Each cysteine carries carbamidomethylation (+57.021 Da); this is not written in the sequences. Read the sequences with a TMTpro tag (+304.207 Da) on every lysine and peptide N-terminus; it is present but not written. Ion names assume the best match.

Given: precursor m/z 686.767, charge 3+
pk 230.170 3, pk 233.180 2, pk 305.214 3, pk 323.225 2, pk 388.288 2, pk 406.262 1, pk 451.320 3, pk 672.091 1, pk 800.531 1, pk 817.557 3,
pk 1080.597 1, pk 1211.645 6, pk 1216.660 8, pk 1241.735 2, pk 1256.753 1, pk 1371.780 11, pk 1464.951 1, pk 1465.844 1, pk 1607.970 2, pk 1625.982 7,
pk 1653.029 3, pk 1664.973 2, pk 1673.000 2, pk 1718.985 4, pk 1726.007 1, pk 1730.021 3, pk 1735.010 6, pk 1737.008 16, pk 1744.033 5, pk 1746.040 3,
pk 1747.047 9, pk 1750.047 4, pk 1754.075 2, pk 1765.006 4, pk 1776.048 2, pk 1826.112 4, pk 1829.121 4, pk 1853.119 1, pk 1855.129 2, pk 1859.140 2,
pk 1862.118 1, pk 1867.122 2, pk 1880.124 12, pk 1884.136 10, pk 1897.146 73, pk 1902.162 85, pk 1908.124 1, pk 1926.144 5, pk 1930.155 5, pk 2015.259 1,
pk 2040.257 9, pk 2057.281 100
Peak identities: {"y9": 1653.029, "y4": 817.557, "whole tag": 305.214, "y1": 451.320, "b6": 1241.735, "b9": 1607.970, "b1": 406.262, "y4-NH3": 800.531, "y7": 1464.951}
Sequence: TSTSQKPLRK 90%
Modifications: only the fixed ones; Chemical formula: C72[13C]21H163N19[15N]6O25; Calculated monoisotopic mass: 2057.2779 Da; Bond coverage: 4 of 9; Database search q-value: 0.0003; Taxon: Rattus norvegicus; Neutral mass: 2057.279 Da

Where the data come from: Sample organism: Rattus norvegicus. Recorded for this sample: material: hippocampus; time: young adult (8 weeks old at start); tmt mix: ethanol gavage and water gavage rats; fraction: 19. The digestion used trypsin. The experiment used Q Exactive HF as its mass spectrometer.